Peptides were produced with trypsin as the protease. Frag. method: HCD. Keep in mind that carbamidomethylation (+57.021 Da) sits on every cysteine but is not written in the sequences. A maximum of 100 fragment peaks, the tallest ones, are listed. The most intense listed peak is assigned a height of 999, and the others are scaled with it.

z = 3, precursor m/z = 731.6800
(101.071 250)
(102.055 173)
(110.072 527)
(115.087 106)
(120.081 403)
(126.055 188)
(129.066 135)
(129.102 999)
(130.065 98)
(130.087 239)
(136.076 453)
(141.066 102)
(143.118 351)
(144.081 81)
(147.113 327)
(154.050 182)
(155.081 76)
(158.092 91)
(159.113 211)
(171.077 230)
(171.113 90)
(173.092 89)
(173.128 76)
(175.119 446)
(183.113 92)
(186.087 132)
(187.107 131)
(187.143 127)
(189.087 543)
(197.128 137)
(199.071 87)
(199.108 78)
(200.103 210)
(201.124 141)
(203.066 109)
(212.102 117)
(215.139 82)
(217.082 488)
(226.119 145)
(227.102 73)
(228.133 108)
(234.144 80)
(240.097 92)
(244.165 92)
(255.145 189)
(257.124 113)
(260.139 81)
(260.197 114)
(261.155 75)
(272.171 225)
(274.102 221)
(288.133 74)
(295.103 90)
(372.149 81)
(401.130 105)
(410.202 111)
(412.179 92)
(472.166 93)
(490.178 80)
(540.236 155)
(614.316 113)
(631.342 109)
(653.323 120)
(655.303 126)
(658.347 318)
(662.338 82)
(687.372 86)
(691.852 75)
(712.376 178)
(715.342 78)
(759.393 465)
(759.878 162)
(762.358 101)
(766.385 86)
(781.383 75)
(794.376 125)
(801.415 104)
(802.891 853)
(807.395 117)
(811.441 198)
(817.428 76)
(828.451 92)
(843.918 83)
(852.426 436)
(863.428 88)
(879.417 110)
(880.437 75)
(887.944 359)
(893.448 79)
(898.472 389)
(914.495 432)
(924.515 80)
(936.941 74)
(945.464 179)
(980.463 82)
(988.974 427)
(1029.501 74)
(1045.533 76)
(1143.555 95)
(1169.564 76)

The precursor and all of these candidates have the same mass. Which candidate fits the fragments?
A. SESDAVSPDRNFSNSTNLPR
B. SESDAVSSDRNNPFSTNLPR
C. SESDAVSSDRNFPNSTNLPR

Choice C (SESDAVSSDRNFPNSTNLPR).

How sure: confident
Peaks accounted for: y1 175.119; y2 272.171; y6 687.372; y7 801.415; y8 898.472; y9 1045.533; y11++ 658.347; y14++ 802.891; y15++ 852.426; y16++ 887.944; y17++ 945.464; y18++ 988.974; b2 217.082; b5 490.178; y1-NH3 158.092; y2-NH3 255.145; y14-NH3++ 794.376; y15-NH3++ 843.918; y17-NH3++ 936.941; y18-NH3++ 980.463; b2-H2O 199.071; b4-H2O 401.130; b5-H2O 472.166; a2 189.087; internal SDA 274.102; Imm-E 102.055; Imm-F 120.081